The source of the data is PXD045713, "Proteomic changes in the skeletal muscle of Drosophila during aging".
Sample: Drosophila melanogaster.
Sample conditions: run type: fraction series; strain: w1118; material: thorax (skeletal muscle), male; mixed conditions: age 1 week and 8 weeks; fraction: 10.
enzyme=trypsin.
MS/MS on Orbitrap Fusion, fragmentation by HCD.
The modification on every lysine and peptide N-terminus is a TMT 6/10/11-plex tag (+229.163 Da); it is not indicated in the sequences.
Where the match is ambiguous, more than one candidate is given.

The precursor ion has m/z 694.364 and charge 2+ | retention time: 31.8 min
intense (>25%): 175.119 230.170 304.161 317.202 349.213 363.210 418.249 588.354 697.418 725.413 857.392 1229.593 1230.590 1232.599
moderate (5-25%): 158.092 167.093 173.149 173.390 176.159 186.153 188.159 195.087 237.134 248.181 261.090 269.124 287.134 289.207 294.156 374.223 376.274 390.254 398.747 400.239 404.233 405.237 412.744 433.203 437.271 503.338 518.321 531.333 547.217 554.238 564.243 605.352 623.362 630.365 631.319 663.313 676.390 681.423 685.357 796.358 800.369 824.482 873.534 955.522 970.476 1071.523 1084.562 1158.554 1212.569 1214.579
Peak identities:
175.119  y(1) +R
304.161  y(2) +E
433.203  y(3) +E
564.243  y(4) +M
663.313  y(5) +V
800.369  y(6) +H
857.392  y(7) +G
970.476  y(8) +I
1071.523  y(9) +T
317.202  b(1) +S
418.249  b(2) +T
531.333  b(3) +I
588.354  b(4) +G
725.413  b(5) +H
363.210  b(5)++
824.482  b(6) +V
412.744  b(6)++
955.522  b(7) +M
1084.562  b(8) +E
158.092  y(1)-NH3
287.134  y(2)-NH3
547.217  y(4)-NH3
400.239  b(2)-H2O
289.207  a(1)
390.254  a(2)
503.338  a(3)
697.418  a(5)
685.357  p-H2O++
167.093  internal GH-CO
195.087  internal GH
237.134  internal HV
261.090  internal ME
294.156  internal GHV
230.170  tag ion
Assignment: STIGHVMEER, probability 0.99
PTMs: only the fixed ones | Theoretical neutral mass: 1386.7128 Da | Share of listed intensity explained: 66% | Protein: Cytochrome P450 6g1 (Cyp6g1, Q9V674) | Position in protein: 256-265 | Organism: Drosophila melanogaster | Observed mass: 1386.713 Da | Residues the ladder does not order: none